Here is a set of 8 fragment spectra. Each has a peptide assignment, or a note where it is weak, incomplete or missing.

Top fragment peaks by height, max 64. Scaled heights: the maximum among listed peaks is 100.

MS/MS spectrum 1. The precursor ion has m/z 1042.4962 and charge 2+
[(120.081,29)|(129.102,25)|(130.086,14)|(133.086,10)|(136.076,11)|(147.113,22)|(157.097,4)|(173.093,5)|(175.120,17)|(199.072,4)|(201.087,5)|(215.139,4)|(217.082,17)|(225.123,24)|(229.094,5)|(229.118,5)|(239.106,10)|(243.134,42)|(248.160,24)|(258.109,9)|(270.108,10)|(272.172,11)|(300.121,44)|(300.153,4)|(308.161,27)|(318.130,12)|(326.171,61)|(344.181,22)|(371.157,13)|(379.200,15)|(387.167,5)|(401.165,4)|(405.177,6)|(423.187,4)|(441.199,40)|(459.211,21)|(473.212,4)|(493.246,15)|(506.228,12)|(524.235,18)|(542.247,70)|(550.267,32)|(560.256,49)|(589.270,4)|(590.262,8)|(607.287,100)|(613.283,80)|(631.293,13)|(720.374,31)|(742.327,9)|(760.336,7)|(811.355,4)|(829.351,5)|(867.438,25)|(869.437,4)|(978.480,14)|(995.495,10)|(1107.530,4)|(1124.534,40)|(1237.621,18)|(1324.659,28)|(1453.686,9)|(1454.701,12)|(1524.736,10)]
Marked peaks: 147.113 (y(1)+), 248.160 (y(2)+), 379.200 (y(3)+), 493.246 (y(4)+), 550.267 (y(5)+), 607.287 (y(6)+), 720.374 (y(7)+), 867.438 (y(8)+), 995.495 (y(9)+), 1124.534 (y(10)+), 1237.621 (y(11)+), 1324.659 (y(12)+), 1453.686 (y(13)+), 1524.736 (y(14)+), 243.134 (b(2)+), 344.181 (b(3)+), 459.211 (b(4)+), 560.256 (b(5)+), 631.293 (b(6)+), 760.336 (b(7)+), 129.102 (y(1)-H2O+), 130.086 (y(1)-NH3+), 589.270 (y(6)-H2O+), 590.262 (y(6)-NH3+), 978.480 (y(9)-NH3+), 225.123 (b(2)-H2O+), 326.171 (b(3)-H2O+), 441.199 (b(4)-H2O+), 542.247 (b(5)-H2O+), 613.283 (b(6)-H2O+), 742.327 (b(7)-H2O+), 829.351 (b(8)-H2O+), 215.139 (a(2)+), 173.093 (int. TA), 199.072 (int. TD-H2O), 201.087 (int. AE), 217.082 (int. TD), 229.094 (int. GGN), 258.109 (int. EQ), 300.121 (int. TTD-H2O), 318.130 (int. TTD), 387.167 (int. EQF-H2O), 405.177 (int. EQF), 120.081 (imm(F)), 1454.701 (y(13)+ iso1)
Match: [+27.9949]-ITTDTAESIEQFLGGNMTK
Match probability: 0.90
Precursor mass error: -0.0 ppm

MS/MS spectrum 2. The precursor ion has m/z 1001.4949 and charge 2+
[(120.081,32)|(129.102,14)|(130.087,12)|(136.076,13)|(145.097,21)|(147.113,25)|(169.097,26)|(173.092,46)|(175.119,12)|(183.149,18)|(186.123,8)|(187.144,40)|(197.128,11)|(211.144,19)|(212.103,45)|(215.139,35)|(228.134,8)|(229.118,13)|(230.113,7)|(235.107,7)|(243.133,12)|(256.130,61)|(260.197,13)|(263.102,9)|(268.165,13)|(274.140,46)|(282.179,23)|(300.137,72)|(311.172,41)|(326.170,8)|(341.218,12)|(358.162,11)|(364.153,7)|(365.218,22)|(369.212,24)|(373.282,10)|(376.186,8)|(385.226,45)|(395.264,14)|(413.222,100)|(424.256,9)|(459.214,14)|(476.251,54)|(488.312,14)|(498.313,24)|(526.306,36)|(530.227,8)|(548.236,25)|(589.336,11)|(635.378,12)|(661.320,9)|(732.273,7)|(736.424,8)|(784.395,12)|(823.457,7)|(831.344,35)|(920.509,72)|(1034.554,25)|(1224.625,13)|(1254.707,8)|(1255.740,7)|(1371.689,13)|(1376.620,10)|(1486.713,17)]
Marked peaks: 147.113 (y(1)+), 260.197 (y(2)+), 373.282 (y(3)+), 488.312 (y(4)+), 635.378 (y(5)+), 736.424 (y(6)+), 823.457 (y(7)+), 920.509 (y(8)+), 1034.554 (y(9)+), 1224.625 (y(10)+), 1371.689 (y(11)+), 1486.713 (y(12)+), 173.092 (b(2)+), 274.140 (b(3)+), 129.102 (y(1)-H2O+), 130.087 (y(1)-NH3+), 256.130 (b(3)-H2O+), 369.212 (b(4)-H2O+), 145.097 (a(2)+), 358.162 (int. LED), 364.153 (int. TFD), 376.186 (int. FDL), 548.236 (int. PSTFD), 661.320 (int. PSTFDL), 120.081 (imm(F))
Match: TATLEDFW[+3.9949]NPSTFDLLK
Match probability: 0.90
Precursor mass error: +1.1 ppm

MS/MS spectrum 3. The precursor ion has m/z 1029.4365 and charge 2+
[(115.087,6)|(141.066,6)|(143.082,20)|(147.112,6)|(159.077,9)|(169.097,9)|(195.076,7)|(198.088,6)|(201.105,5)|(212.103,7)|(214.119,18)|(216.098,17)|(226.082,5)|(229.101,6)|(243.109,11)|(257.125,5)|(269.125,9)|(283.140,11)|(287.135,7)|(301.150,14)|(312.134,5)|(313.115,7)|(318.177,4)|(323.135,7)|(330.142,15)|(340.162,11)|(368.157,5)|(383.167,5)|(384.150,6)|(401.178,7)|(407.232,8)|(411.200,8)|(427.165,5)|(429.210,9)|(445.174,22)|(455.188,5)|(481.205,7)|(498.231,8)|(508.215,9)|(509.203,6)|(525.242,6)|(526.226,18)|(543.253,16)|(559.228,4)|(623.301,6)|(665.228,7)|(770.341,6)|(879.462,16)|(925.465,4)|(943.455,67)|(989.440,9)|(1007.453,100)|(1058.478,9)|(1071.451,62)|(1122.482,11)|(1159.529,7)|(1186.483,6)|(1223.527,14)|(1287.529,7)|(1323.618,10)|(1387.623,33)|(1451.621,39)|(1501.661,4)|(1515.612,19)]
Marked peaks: 147.112 (y(1)+), 407.232 (y(3)+), 623.301 (y(5)+), 1071.451 (y(9)+), 1186.483 (y(10)+), 1287.529 (y(11)+), 1515.612 (y(13)+), 143.082 (b(2)+), 214.119 (b(3)+), 301.150 (b(4)+), 429.210 (b(5)+), 543.253 (b(6)+), 1007.453 (y(9)-CH4SO+), 1122.482 (y(10)-CH4SO+), 1223.527 (y(11)-CH4SO+), 1451.621 (y(13)-CH4SO+), 283.140 (b(4)-H2O+), 411.200 (b(5)-H2O+), 525.242 (b(6)-H2O+), 526.226 (b(6)-NH3+), 115.087 (a(2)+), 269.125 (int. ASQ-H2O), 287.135 (int. ASQ), 330.142 (int. SQN), 340.162 (int. QNP), 401.178 (int. ASQN), 445.174 (int. PMTD), 665.228 (int. PGMM[+31.9898]TD)
Match: AAASQNPMTDPGMM[+31.9898]TDM[+15.9949]LK
Match probability: 0.50
Other possibilities: AAASQNPMTDPGM[+31.9898]MTDM[+15.9949]LK (0.40)
The fragments leave the site open.

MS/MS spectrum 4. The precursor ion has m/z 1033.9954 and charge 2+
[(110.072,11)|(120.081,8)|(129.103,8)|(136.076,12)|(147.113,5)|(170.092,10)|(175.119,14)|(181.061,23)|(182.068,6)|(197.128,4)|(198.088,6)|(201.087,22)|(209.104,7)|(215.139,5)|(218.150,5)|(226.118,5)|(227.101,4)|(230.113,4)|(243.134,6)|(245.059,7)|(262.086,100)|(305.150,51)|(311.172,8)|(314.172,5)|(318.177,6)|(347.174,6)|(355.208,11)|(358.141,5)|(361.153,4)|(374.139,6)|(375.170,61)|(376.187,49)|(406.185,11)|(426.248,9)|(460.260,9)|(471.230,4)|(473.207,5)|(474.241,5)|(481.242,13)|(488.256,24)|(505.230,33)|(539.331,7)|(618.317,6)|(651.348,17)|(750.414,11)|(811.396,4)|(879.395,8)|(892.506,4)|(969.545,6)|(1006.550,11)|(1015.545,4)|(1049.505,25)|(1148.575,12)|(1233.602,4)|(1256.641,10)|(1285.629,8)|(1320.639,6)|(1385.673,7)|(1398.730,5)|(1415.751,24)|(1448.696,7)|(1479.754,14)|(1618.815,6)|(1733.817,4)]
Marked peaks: 147.113 (y(1)+), 218.150 (y(2)+), 355.208 (y(3)+), 426.248 (y(4)+), 539.331 (y(5)+), 1233.602 (y(11)+), 1320.639 (y(12)+), 305.150 (b(2)+), 376.187 (b(3)+), 505.230 (b(4)+), 618.317 (b(5)+), 129.103 (y(1)-H2O+), 892.506 (y(9)-CH4SO+), 1006.550 (y(10)-CH4SO+), 1256.641 (y(12)-CH4SO+), 1385.673 (y(13)-CH4SO+), 314.172 (int. LAE), 110.072 (imm(H)), 136.076 (imm(Y))
Match: [+27.9949]-YLAELESYNNGM[+15.9949]VLAHAK
Match probability: 0.85
Precursor mass error: -0.8 ppm

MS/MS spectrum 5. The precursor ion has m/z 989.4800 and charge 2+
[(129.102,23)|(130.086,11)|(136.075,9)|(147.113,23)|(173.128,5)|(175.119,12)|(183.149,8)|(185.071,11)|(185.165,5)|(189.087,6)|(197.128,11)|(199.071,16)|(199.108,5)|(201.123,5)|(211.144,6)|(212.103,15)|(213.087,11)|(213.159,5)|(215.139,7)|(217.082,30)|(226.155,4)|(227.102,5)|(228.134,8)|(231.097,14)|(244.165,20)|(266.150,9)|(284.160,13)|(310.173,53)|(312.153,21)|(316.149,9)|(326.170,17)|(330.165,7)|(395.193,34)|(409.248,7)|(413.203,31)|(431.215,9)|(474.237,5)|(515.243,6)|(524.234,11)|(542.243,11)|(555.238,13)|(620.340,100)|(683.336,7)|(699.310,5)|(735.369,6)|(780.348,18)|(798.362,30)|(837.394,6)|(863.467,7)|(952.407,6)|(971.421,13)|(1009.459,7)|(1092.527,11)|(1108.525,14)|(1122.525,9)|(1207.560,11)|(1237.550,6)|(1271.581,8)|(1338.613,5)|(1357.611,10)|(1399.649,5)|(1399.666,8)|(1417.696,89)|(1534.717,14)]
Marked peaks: 147.113 (y(1)+), 310.173 (y(2)+), 409.248 (y(3)+), 620.340 (y(5)+), 735.369 (y(6)+), 863.467 (y(7)+), 1092.527 (y(9)+), 1207.560 (y(10)+), 1417.696 (y(12)+), 217.082 (b(2)+), 330.165 (b(3)+), 431.215 (b(4)+), 1357.611 (b(12)+), 129.102 (y(1)-H2O+), 130.086 (y(1)-NH3+), 199.071 (b(2)-H2O+), 312.153 (b(3)-H2O+), 413.203 (b(4)-H2O+), 542.243 (b(5)-H2O+), 189.087 (a(2)+), 173.128 (int. SL-CO), 183.149 (int. PL-CO), 197.128 (int. LT-H2O), 199.108 (int. EP-CO), 201.123 (int. SL), 211.144 (int. PL), 212.103 (int. PN), 213.087 (int. DP), 215.139 (int. LT), 227.102 (int. EP), 231.097 (int. TE), 326.170 (int. PLD), 474.237 (int. PNVY), 555.238 (int. PLDND), 683.336 (int. PLDNDK), 136.075 (imm(Y))
Match: ESLTEPLDNDKDPNVYK with an M+1 precursor
Match probability: 0.99

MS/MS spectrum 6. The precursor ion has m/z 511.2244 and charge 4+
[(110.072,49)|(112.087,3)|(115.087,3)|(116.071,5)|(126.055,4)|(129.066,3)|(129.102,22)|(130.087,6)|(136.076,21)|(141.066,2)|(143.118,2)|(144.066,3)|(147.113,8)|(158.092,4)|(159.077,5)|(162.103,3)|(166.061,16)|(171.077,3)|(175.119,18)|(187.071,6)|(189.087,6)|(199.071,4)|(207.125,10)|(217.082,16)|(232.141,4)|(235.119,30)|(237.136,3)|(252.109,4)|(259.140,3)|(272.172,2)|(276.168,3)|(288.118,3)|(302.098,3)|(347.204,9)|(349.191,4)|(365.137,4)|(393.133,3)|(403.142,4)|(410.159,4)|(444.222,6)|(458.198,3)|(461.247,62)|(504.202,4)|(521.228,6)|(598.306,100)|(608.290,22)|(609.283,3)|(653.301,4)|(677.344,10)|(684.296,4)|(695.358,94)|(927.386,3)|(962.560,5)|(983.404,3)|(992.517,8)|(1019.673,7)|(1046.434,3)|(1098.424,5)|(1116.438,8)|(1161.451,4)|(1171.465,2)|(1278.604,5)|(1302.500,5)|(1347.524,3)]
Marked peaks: 175.119 (y(1)+), 276.168 (y(2)+), 347.204 (y(3)+), 461.247 (y(4)+), 598.306 (y(5)+), 695.358 (y(6)+), 1046.434 (b(8)+), 1347.524 (b(11)+), 158.092 (y(1)-NH3+), 259.140 (y(2)-NH3+), 444.222 (y(4)-NH3+), 677.344 (y(6)-H2O+), 927.386 (b(7)-H2O+), 410.159 (a(3)+), 159.077 (int. DA-CO), 187.071 (int. DA), 189.087 (int. SE-CO), 199.071 (int. SE-H2O), 207.125 (int. PH-CO), 217.082 (int. SE), 235.119 (int. PH), 252.109 (int. HN), 288.118 (int. TDA), 302.098 (int. DAD), 110.072 (imm(H)), 112.087 (imm(R-NH3)), 136.076 (imm(Y))
Match: M[+31.9898]HHKYSETDADPHNATR
Match probability: 0.70

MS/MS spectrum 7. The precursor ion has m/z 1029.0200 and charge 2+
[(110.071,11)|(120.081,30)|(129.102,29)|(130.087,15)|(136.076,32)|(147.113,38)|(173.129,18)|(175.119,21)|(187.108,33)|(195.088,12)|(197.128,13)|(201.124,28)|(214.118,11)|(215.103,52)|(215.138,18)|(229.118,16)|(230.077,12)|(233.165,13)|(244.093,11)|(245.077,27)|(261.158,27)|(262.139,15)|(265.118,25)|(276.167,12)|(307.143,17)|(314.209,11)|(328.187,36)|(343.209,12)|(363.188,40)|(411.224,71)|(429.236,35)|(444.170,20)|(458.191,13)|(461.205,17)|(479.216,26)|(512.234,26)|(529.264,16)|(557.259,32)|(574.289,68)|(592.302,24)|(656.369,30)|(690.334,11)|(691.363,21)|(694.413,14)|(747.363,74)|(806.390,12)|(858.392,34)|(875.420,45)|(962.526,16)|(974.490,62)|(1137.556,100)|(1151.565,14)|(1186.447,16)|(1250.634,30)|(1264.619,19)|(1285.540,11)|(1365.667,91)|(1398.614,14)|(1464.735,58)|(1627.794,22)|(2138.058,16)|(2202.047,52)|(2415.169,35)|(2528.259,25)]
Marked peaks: 147.113 (y(1)+), 262.139 (y(2)+), 363.188 (y(3)+), 690.334 (y(6)+), 747.363 (y(7)+), 875.420 (y(8)+), 974.490 (y(9)+), 1137.556 (y(10)+), 1250.634 (y(11)+), 1365.667 (y(12)+), 1464.735 (y(13)+), 1627.794 (y(14)+), 215.103 (b(2)+), 328.187 (b(3)+), 429.236 (b(4)+), 592.302 (b(5)+), 691.363 (b(6)+), 806.390 (b(7)+), 129.102 (y(1)-H2O+), 130.087 (y(1)-NH3+), 858.392 (y(8)-NH3+), 411.224 (b(4)-H2O+), 574.289 (b(5)-H2O+), 187.108 (a(2)+), 173.129 (int. VT-CO), 197.128 (int. IT-H2O), 201.124 (int. VT), 214.118 (int. NV), 215.138 (int. IT), 229.118 (int. DI), 265.118 (int. TY), 314.209 (int. VIT), 479.216 (int. TYVD), 136.076 (imm(Y))
Match: DVITYVDIYVQGNNVTDK with an M+1 precursor
Match probability: 0.99

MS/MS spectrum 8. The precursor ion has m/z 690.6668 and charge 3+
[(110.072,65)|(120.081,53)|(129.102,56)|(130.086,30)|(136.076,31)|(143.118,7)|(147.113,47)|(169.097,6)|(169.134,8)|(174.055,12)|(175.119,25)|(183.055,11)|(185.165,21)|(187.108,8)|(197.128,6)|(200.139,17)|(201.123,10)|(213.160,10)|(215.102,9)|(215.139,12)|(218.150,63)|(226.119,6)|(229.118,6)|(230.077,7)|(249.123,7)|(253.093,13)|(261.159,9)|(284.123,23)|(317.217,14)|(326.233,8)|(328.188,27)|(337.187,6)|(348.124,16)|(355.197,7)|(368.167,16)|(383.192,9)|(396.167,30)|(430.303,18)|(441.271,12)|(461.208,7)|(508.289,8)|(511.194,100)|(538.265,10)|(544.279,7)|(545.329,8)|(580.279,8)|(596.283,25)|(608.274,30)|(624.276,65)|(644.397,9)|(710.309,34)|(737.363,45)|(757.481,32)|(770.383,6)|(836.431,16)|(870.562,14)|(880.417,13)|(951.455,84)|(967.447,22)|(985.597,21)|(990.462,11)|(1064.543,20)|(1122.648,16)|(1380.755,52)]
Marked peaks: 147.113 (y(1)+), 337.187 (y(2)+), 169.097 (y(2)++), 226.119 (y(3)++), 538.265 (y(4)+), 710.309 (y(6)+), 880.417 (y(8)+), 967.447 (y(9)+), 348.124 (b(3)+), 461.208 (b(4)+), 608.274 (b(5)+), 990.462 (b(9)+), 129.102 (y(1)-H2O+), 130.086 (y(1)-NH3+), 284.123 (b(3)-CH4SO+), 544.279 (b(5)-CH4SO+), 580.279 (a(5)+), 328.188 (int. DVL), 383.192 (int. PADV), 120.081 (imm(F))
Match: AEM[+15.9949]LFPADVLSGLGDSNW[+3.9949]K
Match probability: 0.90
Precursor mass error: +0.5 ppm

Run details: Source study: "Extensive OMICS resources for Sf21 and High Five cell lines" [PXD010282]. The study covers Spodoptera frugiperda and Trichoplusia ni. The proteins had been digested by trypsin. Fragments with a clear isotope pattern were recalculated as singly charged ions.